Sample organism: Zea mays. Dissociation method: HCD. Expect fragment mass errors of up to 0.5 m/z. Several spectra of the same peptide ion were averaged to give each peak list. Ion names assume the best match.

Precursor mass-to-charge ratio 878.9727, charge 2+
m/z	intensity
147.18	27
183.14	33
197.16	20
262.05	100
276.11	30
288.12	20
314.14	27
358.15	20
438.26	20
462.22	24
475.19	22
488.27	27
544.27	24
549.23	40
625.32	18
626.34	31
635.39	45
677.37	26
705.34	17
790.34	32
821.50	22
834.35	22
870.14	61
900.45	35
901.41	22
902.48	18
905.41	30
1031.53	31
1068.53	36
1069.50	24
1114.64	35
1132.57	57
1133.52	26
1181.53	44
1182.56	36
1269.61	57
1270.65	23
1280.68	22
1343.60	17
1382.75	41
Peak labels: 147.18 -> y1, 262.05 -> b2, 276.11 -> y2, 358.15 -> b3-NH3, 462.22 -> y3, 488.27 -> b4, 549.23 -> y4, 625.32 -> b5, 635.39 -> y10 2+, 677.37 -> y5, 790.34 -> y6, 821.50 -> b7-H2O, 870.14 -> parent-H2O 2+, 1031.53 -> y8, 1132.57 -> y9, 1133.52 -> y9 13C, 1269.61 -> y10, 1270.65 -> y10 13C, 1382.75 -> y11
Candidates: {"NFLLHTLQLQSWEK": "firm"}
Modified residues: none